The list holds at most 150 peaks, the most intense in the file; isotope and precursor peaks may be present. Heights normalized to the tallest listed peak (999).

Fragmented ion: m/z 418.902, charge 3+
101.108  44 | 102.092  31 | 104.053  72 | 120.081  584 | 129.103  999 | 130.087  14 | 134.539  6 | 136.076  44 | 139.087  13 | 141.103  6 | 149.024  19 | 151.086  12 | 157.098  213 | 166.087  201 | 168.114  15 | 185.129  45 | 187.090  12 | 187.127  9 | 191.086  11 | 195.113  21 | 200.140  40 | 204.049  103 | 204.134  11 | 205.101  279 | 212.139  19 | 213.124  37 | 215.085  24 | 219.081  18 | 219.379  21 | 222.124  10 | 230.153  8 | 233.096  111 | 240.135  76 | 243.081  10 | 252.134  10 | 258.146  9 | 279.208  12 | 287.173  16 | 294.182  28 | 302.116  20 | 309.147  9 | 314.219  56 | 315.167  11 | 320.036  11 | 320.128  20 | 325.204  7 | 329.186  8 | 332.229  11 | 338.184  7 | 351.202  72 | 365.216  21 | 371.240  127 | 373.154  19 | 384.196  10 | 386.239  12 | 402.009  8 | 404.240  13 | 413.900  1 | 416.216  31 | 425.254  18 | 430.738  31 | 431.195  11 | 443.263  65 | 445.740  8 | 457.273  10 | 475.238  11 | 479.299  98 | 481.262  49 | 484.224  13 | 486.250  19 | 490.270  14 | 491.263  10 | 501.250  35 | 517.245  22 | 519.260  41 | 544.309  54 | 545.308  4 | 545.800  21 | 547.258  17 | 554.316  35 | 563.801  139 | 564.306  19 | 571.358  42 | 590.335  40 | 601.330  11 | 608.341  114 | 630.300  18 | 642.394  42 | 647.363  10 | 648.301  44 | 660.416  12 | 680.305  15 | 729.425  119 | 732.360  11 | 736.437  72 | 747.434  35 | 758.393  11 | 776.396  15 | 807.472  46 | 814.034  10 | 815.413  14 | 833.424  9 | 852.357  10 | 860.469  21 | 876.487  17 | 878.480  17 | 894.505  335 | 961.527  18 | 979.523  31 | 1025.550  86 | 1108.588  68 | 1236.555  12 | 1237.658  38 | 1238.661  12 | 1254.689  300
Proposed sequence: KTMSAKEKGKF
Confidence in the match: very high
Next best: none close
Modifications: none; Molecular formula: C55H95N15O16S; Theoretical neutral mass: 1253.6802 Da; Share of listed intensity explained: 46%; Bond coverage: 10 of 10; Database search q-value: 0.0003; Neutral mass: 1253.684 Da
Peak labels: [(101.108, "a1"), (104.053, "M immonium"), (120.081, "F immonium"), (166.087, "y1"), (212.139, "b2-H2O"), (213.124, "b2-NH3"), (230.153, "b2"), (287.173, "internal SAK"), (294.182, "y2"), (302.116, "internal TMS-H2O"), (314.219, "internal KGK"), (315.167, "internal EKG"), (320.128, "internal TMS"), (351.202, "y3"), (386.239, "internal KEK"), (404.240, "y7 2+"), (416.216, "internal SAKE"), (431.195, "b4-NH3"), (443.263, "internal KEKG"), (479.299, "y4"), (481.262, "b9 2+"), (491.263, "a5"), (501.250, "b5-H2O"), (519.260, "b5"), (563.801, "y10 2+"), (564.306, "y10 2+ 13C"), (590.335, "y5-H2O"), (608.341, "y5"), (736.437, "y6"), (758.393, "b7-H2O"), (776.396, "b7"), (807.472, "y7"), (876.487, "y8-H2O"), (894.505, "y8"), (1025.550, "y9"), (1108.588, "y10-H2O"), (1254.689, "parent")]

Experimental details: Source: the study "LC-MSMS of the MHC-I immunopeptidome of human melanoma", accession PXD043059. Species: Homo sapiens. Sample conditions: extract: MHC class I immunoprecipitated peptides. Take into account that no protease digestion was applied to these peptides. Recorded on orbitrap.